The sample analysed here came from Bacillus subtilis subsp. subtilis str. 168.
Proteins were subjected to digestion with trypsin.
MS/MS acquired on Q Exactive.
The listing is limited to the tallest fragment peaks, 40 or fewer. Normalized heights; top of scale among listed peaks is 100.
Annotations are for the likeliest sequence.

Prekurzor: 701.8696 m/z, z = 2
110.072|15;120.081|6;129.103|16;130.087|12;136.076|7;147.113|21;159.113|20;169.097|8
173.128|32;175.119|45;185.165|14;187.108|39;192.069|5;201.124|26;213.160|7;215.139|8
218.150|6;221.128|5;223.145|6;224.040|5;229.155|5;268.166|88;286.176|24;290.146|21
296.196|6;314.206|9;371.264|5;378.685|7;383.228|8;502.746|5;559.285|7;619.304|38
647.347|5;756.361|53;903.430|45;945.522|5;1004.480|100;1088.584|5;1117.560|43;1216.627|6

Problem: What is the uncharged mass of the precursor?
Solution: 1401.725 Da, where the mass equals 2 times (m/z − 1.00728).

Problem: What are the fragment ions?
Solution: 175.119 = y1 +R; 290.146 = y2 +D; 619.304 = y5 +SLE; 756.361 = y6 +H; 378.685 = y6++; 903.430 = y7 +F; 1004.480 = y8 +T; 502.746 = y8++; 1117.560 = y9 +I; 559.285 = y9++; 1216.627 = y10 +V; 187.108 = b2 +VS; 286.176 = b3 +V; 169.097 = b2-H2O; 268.166 = b3-H2O; 159.113 = a2; 173.128 = internal SL-CO; 185.165 = internal VI-CO; 201.124 = internal SL; 213.160 = internal VI; 215.139 = internal IT; 296.196 = internal VIT-H2O; 314.206 = internal VIT; 110.072 = immonium H; 120.081 = immonium F

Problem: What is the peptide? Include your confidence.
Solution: VSVITFHSLEDR
Certainty: 0.99
Alternatives: n/a

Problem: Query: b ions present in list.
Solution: b2 and b3.

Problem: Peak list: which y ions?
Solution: y1, y2, y5, y6, y7, y8, y9 and y10.

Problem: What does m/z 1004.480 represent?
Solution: That peak, m/z 1004.480, is y8: the last 8 residues (TFHSLEDR), charge 1+.